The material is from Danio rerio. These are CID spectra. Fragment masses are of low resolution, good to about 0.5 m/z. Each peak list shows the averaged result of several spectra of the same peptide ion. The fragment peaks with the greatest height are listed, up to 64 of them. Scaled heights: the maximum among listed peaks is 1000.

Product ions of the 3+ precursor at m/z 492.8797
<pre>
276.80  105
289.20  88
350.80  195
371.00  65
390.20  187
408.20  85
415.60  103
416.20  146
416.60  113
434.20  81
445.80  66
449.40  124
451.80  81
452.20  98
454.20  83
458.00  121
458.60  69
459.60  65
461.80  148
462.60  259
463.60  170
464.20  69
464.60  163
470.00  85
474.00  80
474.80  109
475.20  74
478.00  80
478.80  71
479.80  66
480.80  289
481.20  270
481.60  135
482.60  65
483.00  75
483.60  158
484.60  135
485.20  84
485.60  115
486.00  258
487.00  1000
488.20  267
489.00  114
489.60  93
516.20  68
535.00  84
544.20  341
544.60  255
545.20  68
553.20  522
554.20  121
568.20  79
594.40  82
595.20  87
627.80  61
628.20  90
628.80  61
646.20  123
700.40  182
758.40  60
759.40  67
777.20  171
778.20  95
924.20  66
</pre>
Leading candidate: EMQDAAMFYTNR, 99%
Formula: C62H93N17O21S2 | Monoisotopic mass: 1475.6173 Da | Order not shown by the fragments: E1-A5, N11-R12
Annotation:
  289.20 y2+ +NR
  390.20 y3+ +T
  553.20 y4+ +Y
  700.40 y5+ +F
  350.80 y5++
  416.20 y6++ +M
  452.20 y7++ +A
  646.20 b6+
  777.20 b7+ +M
  924.20 b8+ +F
  462.60 b8++
  544.20 b9++ +Y
  595.20 b10++ +T
  371.00 b3-H2O+
  628.20 b6-H2O+
  554.20 y4+ isotope
  778.20 b7+ isotope